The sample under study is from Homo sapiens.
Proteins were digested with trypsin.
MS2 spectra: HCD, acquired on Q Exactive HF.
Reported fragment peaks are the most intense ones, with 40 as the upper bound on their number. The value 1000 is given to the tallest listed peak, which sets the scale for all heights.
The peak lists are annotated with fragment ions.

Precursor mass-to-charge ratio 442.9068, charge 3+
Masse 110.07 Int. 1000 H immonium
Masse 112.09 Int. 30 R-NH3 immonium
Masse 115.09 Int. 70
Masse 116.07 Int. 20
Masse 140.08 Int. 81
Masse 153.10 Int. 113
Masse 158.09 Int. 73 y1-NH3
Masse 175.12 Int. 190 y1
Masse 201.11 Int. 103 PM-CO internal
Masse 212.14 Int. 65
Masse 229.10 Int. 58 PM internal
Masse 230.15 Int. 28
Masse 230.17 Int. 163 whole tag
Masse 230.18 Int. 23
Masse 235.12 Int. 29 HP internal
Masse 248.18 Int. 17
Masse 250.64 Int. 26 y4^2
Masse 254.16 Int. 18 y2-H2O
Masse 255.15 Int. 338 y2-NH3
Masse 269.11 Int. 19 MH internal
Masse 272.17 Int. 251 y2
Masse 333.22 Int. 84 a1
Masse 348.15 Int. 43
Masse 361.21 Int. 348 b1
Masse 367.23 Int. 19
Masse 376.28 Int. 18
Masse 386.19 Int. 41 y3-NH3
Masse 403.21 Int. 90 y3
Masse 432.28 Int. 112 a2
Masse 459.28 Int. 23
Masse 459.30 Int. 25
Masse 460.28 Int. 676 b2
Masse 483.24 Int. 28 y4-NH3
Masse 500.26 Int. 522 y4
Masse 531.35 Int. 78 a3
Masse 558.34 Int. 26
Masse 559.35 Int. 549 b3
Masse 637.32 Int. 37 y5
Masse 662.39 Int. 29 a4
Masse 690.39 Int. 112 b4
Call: [TMT6plex]-MVVMHPMPR
Match probability: 99%
Chemical formula: C55[13C]4H100N15[15N]O12S3
Theoretical neutral mass: 1325.6973 Da
Mass error: +0.9 ppm
Share of listed intensity explained: 90%
Bond coverage: 8 of 8
From protein: Multifunctional protein CAD (CAD, P27708)
Position in protein: 2179-2187
Organism: Homo sapiens
Precursor neutral mass: 1325.699 Da
Residues the ladder does not order: none